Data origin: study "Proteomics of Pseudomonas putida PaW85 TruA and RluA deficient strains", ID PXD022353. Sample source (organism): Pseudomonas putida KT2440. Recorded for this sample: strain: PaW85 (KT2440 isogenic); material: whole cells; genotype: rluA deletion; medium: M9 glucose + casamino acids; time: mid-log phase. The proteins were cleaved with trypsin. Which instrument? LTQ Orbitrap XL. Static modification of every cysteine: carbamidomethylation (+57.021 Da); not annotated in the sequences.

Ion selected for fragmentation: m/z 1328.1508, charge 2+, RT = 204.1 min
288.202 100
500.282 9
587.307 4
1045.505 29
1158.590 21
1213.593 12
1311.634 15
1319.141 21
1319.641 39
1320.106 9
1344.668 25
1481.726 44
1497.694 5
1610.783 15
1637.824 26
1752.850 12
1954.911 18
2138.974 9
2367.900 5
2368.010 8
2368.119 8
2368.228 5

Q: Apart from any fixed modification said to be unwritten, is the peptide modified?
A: No, nothing to report.

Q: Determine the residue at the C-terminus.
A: R = arginine.

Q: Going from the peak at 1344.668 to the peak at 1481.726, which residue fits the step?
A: With a residue mass of 137.059, histidine (H) matches the gap of 137.058.

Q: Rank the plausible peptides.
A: TQSSIALSDDGVHWILCNASPDIR
Estimated confidence: 90%
Close rivals: n/a

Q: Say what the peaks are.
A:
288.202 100 y2+
500.282 9 y4+
587.307 4 y5+
1045.505 29 y9+
1158.590 21 y10+
1213.593 12 y22++
1311.634 15 b13+
1319.141 21 precursor-H2O++
1319.641 39 precursor-NH3++
1320.106 9 ?
1344.668 25 y11+
1481.726 44 y12+
1497.694 5 b14+
1610.783 15 b15+
1637.824 26 y14+
1752.850 12 y15+
1954.911 18 y17+
2138.974 9 b20-NH3+
2367.900 5 ?
2368.010 8 ?
2368.119 8 b22+
2368.228 5 ?

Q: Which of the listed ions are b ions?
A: b13, b14, b15 and b22.

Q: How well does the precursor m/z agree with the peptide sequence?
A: The computed m/z is 1328.1452; the error is therefore +4.2 ppm.

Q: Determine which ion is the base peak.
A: Ion y2+ is the peak at m/z 288.202: the last 2 residues (IR), charge 1+.